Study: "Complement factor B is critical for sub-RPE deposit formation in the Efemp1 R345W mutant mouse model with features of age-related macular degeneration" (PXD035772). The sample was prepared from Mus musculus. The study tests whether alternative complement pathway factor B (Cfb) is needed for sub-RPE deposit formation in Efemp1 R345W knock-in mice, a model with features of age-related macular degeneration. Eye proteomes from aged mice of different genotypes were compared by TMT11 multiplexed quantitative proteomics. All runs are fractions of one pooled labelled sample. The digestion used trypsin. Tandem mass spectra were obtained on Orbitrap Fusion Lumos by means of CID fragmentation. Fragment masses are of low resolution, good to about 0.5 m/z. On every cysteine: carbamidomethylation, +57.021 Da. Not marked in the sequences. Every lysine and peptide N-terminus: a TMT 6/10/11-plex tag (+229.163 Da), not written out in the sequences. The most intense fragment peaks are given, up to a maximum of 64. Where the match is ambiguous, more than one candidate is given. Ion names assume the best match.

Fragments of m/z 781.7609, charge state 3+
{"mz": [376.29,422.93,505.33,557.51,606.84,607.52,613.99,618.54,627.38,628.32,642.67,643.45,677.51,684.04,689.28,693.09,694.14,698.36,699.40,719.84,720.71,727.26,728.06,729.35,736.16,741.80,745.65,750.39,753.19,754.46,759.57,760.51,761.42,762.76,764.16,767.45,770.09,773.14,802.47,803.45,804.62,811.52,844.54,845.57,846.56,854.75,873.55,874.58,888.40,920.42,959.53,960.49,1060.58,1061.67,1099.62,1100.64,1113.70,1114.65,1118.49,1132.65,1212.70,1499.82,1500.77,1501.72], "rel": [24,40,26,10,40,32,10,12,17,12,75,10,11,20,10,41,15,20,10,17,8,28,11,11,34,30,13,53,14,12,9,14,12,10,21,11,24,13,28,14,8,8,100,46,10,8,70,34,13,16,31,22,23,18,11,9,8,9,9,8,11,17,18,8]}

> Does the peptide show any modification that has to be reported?
No, there is none to report.

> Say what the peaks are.
  376.29 y1 +K
  505.33 y2 +E
  618.54 y3 +L
  844.54 y5 +PE
  422.93 y5++
  959.53 y6 +D
  1060.58 y7 +T
  736.16 y11++
  802.47 b6
  873.55 b7 +A
  1099.62 b9 +PE
  1212.70 b10 +L
  606.84 b10++
  642.67 b11++ +A
  693.09 b12++ +T
  1499.82 b13 +D
  750.39 b13++
  1113.70 y8-H2O
  684.04 b12-H2O++
  803.45 b6 isotope
  845.57 y5 isotope
  874.58 b7 isotope
  960.49 y6 isotope
  1061.67 y7 isotope
  1100.64 b9 isotope
  1500.77 b13 isotope

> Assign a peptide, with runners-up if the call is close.
PSTTSVAPELATDPELEK [99%]

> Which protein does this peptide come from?
N(6)-adenosine-methyltransferase catalytic subunit METTL3 (Mettl3, Q8C3P7), residues 63 to 80.

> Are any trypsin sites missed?
None.

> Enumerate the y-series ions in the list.
y1, y2, y3, y5, y6, y7 and y11.